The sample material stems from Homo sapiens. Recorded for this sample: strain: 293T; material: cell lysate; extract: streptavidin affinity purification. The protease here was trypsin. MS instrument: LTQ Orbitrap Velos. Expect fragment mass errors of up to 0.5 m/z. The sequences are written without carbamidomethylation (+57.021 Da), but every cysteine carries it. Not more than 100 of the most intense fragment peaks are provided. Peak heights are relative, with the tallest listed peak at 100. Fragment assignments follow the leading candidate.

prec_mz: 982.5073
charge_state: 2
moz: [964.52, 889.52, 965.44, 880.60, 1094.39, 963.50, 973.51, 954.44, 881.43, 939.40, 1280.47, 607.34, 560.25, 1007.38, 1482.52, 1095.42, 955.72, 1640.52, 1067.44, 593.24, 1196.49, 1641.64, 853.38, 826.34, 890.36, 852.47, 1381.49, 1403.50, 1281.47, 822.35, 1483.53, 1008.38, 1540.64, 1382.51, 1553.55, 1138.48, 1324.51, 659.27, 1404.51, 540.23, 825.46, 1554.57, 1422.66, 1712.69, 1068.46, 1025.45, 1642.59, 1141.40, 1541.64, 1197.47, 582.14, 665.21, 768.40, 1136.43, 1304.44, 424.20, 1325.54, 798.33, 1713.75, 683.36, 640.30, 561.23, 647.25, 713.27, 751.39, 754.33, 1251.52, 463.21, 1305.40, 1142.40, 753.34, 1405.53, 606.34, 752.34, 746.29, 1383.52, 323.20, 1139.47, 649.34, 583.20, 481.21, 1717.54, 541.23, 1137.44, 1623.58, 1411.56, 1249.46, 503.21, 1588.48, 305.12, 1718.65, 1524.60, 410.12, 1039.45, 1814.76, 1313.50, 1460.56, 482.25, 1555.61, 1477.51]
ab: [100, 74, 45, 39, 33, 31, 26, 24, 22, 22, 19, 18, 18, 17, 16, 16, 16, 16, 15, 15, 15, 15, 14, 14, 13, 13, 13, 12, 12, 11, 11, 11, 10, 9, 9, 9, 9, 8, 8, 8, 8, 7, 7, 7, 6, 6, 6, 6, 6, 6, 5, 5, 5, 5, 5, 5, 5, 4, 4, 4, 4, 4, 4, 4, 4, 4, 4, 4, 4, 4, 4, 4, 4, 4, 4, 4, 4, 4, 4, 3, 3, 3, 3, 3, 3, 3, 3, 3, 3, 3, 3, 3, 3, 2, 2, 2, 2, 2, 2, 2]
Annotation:
- 323.20: y3 +ATK[Label:2H(4)]
- 424.20: y4 +T
- 640.30: y6 +SE
- 768.40: y7 +Q
- 1025.45: y9 +QE
- 1138.48: y10 +L
- 1251.52: y11 +L
- 1524.60: y13 +SW
- 713.27: b5
- 826.34: b6 +L
- 939.40: b7 +L
- 1067.44: b8 +Q
- 1196.49: b9 +E
- 1324.51: b10 +Q
- 1411.56: b11 +S
- 1540.64: b12 +E
- 1712.69: b14 +TA
- 305.12: y3-H2O
- 1007.38: y9-H2O
- 798.33: a6
- 1039.45: a8
- 973.51: parent-H2O 2+
- 1068.46: b8 M+1
- 1139.47: y10 M+1
- 1197.47: b9 M+1
- 1325.54: b10 M+1
- 1541.64: b12 M+1
- 1713.75: b14 M+1
Peptide: NR[Label:13C(6)]YSWLLQEQSETATK[Label:2H(4)]
Reliability: 0.99
Modifications: a heavy SILAC label on R2 and a SILAC label on K16
Monoisotopic mass: 1963.0044 Da
Cleavages seen: 11 of 15
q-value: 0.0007
Source protein: Interferon-induced GTP-binding protein Mx2 (MX2, P20592)
Residues: 673-688
Measured neutral mass: 1963.000 Da